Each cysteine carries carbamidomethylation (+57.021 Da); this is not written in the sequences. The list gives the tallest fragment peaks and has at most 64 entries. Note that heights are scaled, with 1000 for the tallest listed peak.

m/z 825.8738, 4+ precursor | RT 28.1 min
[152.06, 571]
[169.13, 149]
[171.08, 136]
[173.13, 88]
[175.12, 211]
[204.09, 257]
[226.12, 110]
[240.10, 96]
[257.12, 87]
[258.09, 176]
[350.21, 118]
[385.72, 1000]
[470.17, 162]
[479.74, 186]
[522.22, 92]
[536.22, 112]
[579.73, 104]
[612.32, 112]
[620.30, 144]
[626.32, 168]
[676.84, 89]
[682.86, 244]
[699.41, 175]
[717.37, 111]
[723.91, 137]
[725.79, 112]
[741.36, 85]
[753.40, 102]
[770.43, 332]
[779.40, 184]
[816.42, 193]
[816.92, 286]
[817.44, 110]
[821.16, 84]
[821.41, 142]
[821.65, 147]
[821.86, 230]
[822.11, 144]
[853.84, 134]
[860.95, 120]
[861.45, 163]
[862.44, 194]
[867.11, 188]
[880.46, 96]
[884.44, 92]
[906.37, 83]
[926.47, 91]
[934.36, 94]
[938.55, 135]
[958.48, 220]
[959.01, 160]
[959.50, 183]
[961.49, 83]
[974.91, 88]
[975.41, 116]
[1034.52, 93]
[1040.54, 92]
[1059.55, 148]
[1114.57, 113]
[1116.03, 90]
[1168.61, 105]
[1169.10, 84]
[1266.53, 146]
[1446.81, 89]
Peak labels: 175.12 is y1, 385.72 is y7++, 470.17 is internal PCPD, 536.22 is b8++, 579.73 is b9++, 620.30 is y11++, 676.84 is y12++, 725.79 is b11++, 741.36 is y13++, 753.40 is y7-NH3, 770.43 is y7, 853.84 is b13++, 906.37 is a7, 934.36 is b7, 974.91 is b15++, 975.41 is b15++ isotope
Leading candidate: CSCCRPLHSYEQQLELPCPDPSTPGRR, probability 90%
Mods: only the fixed ones
Mass error: -1.0 ppm
Intensity explained: 29%
Observed mass: 3299.466 Da

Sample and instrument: Enzyme used for proteolysis: trypsin. Fragmentation type: HCD.